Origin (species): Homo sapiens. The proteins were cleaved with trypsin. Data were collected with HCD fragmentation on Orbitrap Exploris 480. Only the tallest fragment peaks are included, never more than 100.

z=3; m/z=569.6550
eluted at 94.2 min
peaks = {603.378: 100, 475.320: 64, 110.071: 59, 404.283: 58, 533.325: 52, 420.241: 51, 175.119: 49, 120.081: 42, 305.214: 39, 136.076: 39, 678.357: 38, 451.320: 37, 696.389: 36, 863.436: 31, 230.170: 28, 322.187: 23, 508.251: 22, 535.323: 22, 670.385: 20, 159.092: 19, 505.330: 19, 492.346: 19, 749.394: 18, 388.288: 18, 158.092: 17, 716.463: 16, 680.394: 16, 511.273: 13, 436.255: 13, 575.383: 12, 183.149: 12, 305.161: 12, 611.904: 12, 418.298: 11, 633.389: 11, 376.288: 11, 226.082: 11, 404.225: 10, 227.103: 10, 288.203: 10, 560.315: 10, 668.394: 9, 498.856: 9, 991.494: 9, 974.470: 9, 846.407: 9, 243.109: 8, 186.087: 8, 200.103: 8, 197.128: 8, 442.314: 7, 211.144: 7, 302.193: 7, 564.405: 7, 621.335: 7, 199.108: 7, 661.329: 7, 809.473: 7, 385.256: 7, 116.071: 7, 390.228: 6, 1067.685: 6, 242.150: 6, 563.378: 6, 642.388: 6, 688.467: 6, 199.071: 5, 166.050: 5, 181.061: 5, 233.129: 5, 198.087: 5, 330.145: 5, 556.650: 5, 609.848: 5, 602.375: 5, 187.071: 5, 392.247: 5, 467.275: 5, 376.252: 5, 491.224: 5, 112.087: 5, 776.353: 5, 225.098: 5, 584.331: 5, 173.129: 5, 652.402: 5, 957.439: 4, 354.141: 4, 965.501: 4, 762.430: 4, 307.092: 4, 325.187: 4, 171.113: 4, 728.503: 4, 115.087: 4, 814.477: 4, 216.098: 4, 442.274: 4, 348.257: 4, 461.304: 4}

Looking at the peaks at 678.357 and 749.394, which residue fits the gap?
The observed gap, 71.037, agrees with the residue mass of alanine (A), 71.037.

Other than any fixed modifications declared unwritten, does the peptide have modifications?
Yes, the peptide carries a TMTpro tag on the N-terminus.

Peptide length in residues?
It contains 13 residues.

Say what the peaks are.
175.12 = y1 +R, 322.19 = y2 +F, 508.25 = y4 +GE, 621.34 = y5 +L, 678.36 = y6 +G, 749.39 = y7 +A, 863.44 = y8 +N, 991.49 = y9 +Q, 404.28 = b1 +[+304.2071]-V, 475.32 = b2 +A, 603.38 = b3 +Q, 716.46 = b4 +I, 158.09 = y1-NH3, 305.16 = y2-NH3, 491.22 = y4-NH3, 661.33 = y6-NH3, 846.41 = y8-NH3, 974.47 = y9-NH3, 376.29 = a1, 575.38 = a3, 688.47 = a4, 242.15 = internal-AGL, 243.11 = internal-NAG, 112.09 = imm. R-NH3, 120.08 = imm. F, 305.21 = intact tag

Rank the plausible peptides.
1) [+304.2071]-VAQIQNAGLGEFR 0.99

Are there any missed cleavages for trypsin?
It has none.

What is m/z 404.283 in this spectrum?
The ion b1 accounts for m/z 404.283: the first residue (V), charge 1+.

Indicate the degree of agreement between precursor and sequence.
The expected m/z is 569.6551, making the error -0.3 ppm.